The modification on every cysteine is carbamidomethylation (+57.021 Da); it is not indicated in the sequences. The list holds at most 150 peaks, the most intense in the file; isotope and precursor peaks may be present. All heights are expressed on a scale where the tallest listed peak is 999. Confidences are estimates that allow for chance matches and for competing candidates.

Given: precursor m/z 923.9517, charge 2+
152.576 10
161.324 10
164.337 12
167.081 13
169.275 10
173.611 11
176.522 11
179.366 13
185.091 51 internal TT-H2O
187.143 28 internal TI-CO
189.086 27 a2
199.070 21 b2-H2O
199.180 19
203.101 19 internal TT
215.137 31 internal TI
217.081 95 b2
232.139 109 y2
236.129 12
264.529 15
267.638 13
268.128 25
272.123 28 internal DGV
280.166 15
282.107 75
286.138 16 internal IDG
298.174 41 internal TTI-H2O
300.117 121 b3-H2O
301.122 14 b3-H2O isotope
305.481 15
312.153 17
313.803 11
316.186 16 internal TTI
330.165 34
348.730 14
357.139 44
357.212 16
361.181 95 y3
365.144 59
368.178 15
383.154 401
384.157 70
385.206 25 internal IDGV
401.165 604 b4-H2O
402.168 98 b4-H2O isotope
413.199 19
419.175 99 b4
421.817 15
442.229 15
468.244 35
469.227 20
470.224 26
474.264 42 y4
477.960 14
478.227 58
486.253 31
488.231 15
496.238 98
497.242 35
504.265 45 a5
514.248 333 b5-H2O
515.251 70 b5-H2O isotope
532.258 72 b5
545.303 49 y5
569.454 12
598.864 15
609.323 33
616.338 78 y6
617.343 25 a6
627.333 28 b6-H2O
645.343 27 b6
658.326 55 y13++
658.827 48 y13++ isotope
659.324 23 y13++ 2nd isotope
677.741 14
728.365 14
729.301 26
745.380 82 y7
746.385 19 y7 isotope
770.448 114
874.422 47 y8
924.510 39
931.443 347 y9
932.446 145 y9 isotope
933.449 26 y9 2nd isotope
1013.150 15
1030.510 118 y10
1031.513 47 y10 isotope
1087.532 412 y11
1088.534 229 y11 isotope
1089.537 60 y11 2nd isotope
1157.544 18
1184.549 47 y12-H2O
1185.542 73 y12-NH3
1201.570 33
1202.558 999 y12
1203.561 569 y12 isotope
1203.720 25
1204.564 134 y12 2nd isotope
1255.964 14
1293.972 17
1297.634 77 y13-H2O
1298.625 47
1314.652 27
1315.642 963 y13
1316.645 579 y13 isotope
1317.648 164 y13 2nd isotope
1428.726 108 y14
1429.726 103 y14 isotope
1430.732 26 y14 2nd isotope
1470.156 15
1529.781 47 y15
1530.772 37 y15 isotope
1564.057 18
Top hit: DTTTIIDGVGEEAAIQ[Deamidated]GR [0.99]
Modifications: deamidation on Q16
Chemical formula: C76H127N21O32
Theoretical neutral mass: 1845.8956 Da
Intensity explained: 81%
Backbone bonds with an ion: 15 of 17
Neutral mass: 1845.889 Da

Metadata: Digest: trypsin. Acquired on Orbitrap Fusion Lumos with HCD.